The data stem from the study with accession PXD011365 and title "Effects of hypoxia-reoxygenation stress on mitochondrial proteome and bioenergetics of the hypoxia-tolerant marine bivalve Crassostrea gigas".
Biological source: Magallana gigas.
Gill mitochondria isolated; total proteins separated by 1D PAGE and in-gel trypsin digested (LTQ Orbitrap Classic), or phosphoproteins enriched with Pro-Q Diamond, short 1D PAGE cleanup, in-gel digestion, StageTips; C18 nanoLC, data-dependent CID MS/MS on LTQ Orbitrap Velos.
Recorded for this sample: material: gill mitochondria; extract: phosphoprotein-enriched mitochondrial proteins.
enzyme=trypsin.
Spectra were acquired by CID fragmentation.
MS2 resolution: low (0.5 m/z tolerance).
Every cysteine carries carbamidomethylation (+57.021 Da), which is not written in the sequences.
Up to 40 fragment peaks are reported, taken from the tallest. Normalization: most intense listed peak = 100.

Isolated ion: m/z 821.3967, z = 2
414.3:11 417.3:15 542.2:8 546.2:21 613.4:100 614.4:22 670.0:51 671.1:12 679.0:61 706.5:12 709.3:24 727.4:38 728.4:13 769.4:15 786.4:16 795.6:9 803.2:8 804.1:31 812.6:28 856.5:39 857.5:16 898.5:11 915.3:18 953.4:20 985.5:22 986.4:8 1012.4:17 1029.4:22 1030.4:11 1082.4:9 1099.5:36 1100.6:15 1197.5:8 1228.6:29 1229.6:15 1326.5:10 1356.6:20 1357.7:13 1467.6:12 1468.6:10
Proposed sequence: WVQENEENPELVR (99%)
Precursor error: -0.4 ppm; Intensity explained: 81%; Cleavages seen: 8 of 12; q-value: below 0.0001
Peak annotations:
613.4: y5
679.0: y11^2
670.0: y11-18^2
856.5: y7
727.4: y6
1099.5: y9
1228.6: y10
812.6: p-18^2
709.3: y6-18
614.4: y5+i
1029.4: b8
985.5: y8
1356.6: y11
915.3: b7
1012.4: b8-17
857.5: y7+i
786.4: b6
1100.6: y9+i
1229.6: y10+i
769.4: b6-17
728.4: y6+i
1357.7: y11+i
1467.6: b12
1030.4: b8+i
414.3: b3
1468.6: b12+i
1082.4: y9-17
986.4: y8+i